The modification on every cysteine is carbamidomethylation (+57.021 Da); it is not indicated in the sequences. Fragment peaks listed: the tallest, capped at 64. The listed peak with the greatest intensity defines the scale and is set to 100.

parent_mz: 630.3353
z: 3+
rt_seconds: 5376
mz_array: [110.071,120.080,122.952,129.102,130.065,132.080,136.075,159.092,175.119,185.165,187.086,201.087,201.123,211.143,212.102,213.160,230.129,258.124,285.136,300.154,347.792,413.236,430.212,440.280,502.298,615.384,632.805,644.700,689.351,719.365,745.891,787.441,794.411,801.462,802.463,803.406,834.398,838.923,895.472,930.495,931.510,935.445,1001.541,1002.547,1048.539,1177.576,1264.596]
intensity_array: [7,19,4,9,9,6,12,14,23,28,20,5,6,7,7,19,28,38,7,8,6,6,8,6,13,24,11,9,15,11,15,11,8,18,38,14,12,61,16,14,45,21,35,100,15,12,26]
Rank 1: VLADLLSELTDKEETGR (almost certain, 99%)
PTMs: none
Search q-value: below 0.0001
Protein: GPI inositol-deacylase (TGME49_310350, S8G3I4)
Position in protein: 2732-2748
Organism: Toxoplasma gondii
Residues whose order the peaks leave open: K12-G16
Annotation:
y_1+: 175.119
a_2+: 185.165
b_2+: 213.160
LAD internal: 300.154
y_11++: 632.805
y_12++: 689.351
y_6+: 719.365
y_13++: 745.891
y_14-H2O++: 794.411
y_14++: 803.406
y_7+: 834.398
y_15++: 838.923
y_16++: 895.472
y_8+: 935.445
y_9+: 1048.539
y_10+: 1177.576
y_11+: 1264.596
Another precursor seems to contribute: AWAEWIVIDR, charge 2, m/z 629.83; its peaks: b_2+ 258.124, y_4+ 502.298, y_5+ 615.384, y_6+ 801.462, y_8+ 1001.541

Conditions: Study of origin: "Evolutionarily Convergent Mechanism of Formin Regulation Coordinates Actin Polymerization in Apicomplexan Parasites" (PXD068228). The sample was prepared from Toxoplasma gondii ME49. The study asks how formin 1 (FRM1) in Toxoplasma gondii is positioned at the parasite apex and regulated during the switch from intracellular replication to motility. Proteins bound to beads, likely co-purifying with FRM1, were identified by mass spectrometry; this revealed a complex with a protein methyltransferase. Conditions of this sample: strain: ME49; extract: in-gel tryptic digest. Peptides were generated by digestion with trypsin. These spectra were measured on Orbitrap Eclipse.